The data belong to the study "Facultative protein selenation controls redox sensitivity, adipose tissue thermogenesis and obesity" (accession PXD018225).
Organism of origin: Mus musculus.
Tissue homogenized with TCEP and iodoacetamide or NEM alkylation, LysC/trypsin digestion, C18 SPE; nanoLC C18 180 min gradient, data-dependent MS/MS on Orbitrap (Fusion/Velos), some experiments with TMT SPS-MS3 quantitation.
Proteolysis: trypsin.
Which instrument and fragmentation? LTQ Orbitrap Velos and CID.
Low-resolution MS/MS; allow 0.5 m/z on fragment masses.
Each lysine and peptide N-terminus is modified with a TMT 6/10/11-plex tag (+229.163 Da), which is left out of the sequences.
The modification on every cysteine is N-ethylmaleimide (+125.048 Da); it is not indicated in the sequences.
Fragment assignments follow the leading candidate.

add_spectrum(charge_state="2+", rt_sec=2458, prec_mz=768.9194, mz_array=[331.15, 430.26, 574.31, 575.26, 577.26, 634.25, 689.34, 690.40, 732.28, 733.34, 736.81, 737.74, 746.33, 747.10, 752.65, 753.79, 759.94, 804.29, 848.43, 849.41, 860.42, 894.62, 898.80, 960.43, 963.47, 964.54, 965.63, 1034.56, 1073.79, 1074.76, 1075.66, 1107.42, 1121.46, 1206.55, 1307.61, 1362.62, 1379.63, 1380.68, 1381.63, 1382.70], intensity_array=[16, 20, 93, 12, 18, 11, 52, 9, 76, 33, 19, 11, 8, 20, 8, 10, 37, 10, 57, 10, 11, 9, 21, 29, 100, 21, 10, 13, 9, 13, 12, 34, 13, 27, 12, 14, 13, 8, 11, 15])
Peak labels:
y5	574.31
y6	689.34
y7	804.29
y9	960.43
y10	1107.42
y11	1206.55
b1	331.15
b2	430.26
b3	577.26
b4	634.25
b6	848.43
b7	963.47
b8	1034.56
b9	1121.46
b11	1362.62
p-H2O++	759.94
y5 isotope	575.26
y6 isotope	690.40
b6 isotope	849.41
b7 isotope	964.54
Top candidate: TVFGVDDASLQR [very strong, 99%]
PTMs: only the fixed ones
Monoisotopic mass: 1535.8147 Da
Share of listed intensity explained: 64%
Cleavages seen: 10 of 11
Organism: Mus musculus
Order taken from the database: L10-Q11